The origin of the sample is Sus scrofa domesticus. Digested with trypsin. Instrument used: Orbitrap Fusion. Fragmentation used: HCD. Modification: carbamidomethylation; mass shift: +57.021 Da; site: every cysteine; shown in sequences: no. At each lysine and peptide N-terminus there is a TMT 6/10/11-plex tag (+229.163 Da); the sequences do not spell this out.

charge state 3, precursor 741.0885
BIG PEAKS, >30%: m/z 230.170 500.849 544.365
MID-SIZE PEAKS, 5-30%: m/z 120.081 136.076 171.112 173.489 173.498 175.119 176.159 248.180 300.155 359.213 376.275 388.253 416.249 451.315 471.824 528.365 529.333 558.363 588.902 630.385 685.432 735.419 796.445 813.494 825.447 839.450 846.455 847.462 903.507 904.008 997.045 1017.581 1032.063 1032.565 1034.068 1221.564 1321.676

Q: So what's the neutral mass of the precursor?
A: 2220.244 Da, obtained as 3 × (m/z − 1.00728).

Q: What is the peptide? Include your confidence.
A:
#1 WLTSEMEDVKPAK (confident)

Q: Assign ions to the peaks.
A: 230.17 [whole tag], 544.37 [y3], 500.85 [y5^2], 376.28 [y1], 416.25 [b1], 839.45 [b10^2], 529.33 [b2], 904.01 [y12^2 iso1], 846.46 [b5], 1221.56 [b8], 388.25 [a1], 451.32 [y4^2], 903.51 [y12^2], 735.42 [precursor-17^3], 558.36 [y6^2], 796.45 [y10^2], 630.39 [b3]

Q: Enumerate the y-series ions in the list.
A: y1, y3, y4, y5, y6, y10 and y12.

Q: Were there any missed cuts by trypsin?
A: None present.